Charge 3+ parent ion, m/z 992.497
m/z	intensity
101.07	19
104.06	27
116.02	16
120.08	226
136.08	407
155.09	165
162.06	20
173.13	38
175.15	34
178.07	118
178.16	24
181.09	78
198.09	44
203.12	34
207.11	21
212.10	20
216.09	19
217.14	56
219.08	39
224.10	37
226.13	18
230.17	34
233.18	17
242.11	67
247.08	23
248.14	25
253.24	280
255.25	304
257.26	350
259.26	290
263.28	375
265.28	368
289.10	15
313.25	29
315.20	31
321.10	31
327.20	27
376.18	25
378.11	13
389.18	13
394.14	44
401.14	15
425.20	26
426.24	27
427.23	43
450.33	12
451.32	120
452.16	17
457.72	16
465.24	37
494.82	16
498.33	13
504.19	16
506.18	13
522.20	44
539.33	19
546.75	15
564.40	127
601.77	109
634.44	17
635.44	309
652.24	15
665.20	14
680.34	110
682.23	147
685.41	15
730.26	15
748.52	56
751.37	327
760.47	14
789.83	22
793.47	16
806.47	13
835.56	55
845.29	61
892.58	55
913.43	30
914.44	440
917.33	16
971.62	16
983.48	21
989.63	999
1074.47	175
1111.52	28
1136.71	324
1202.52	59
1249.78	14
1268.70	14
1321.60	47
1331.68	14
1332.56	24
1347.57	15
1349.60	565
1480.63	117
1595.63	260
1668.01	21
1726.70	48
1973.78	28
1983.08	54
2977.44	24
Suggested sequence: (tmtpro)-C(cam)SGAAYC(cam)QFMDMLFPGSIALK(tmtpro)
Conf.: high
Modifications: a TMTpro tag on the N-terminus, carbamidomethylation on C1, carbamidomethylation on C7 and a TMTpro tag on K21 | Calculated mass: 2974.4710 Da | Residues the ladder does not order: S2-A4, D11-M12
Fragment matches: 989.63 y7, 1349.60 b9, 914.44 b6, 136.08 immonium Y, 751.37 b5, 1136.71 y8, 635.44 y3, 120.08 immonium F, 1074.47 b7, 564.40 y2, 451.32 y1, 1480.63 b10, 680.34 b4, 242.11 int. PGS, 1202.52 b8, 748.52 y4, 835.56 y5, 892.58 y6, 1726.70 b12, 1321.60 a9, 522.20 int. QFMD, 394.14 int. FMD, 219.08 int. MD-CO, 224.10 int. PGS-H2O, 465.24 b1, 104.06 immonium M, 426.24 int. PGSIA, 1332.56 b9-NH3, 247.08 int. MD, 452.16 int. YC(cam)Q, 971.62 y7-H2O, 1249.78 y9, 389.18 int. FPGS, 378.11 int. MDM

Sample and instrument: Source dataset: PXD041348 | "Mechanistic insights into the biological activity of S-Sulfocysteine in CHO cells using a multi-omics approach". Species: Cricetulus griseus. Conditions of this sample: run type: fraction series; strain: CHO-K1 GS; material: cells; extract: tryptic peptides, high pH reversed-phase fraction; fraction: fraction 4. Proteins were digested with trypsin. Instrument for these spectra: timsTOF Pro.